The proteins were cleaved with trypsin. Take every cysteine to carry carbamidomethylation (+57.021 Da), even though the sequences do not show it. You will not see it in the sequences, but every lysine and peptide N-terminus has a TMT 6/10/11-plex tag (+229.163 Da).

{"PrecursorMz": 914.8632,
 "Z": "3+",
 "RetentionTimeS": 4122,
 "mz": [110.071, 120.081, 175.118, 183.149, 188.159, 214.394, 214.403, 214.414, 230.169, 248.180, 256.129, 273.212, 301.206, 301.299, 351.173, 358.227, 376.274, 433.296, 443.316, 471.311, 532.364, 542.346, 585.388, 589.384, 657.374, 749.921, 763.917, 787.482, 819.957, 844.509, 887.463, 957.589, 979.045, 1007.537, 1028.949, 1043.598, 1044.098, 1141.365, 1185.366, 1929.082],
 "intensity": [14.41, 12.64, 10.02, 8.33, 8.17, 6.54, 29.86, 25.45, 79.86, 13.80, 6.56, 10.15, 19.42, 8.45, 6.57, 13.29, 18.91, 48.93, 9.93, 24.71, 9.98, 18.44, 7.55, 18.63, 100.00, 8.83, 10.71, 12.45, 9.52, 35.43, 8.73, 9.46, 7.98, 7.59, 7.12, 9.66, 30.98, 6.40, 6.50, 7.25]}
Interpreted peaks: 376.274 y1 +K, 433.296 y2 +G, 532.364 y3 +V, 589.384 y4 +G, 787.482 y6 +PT, 844.509 y7 +G, 957.589 y8 +L, 1043.598 y18++, 301.206 b1 +A, 358.227 b2 +G, 471.311 b3 +L, 542.346 b4 +A, 657.374 b5 +D, 819.957 b14++, 1007.537 b8-NH3, 273.212 a1, 443.316 a3, 256.129 int(GPT), 120.081 F immonium, 230.169 intact tag
Candidate: AGLADPNRPIGSFLFLGPTGVGK
Match confidence: 99%
Formula: C121[13C]8H206N30[15N]2O33 | Calculated monoisotopic mass: 2741.5634 Da | Share of listed intensity explained: 67% | Measured neutral mass: 2741.568 Da | Order not fixed by the main ion series: P6-L14, P18-T19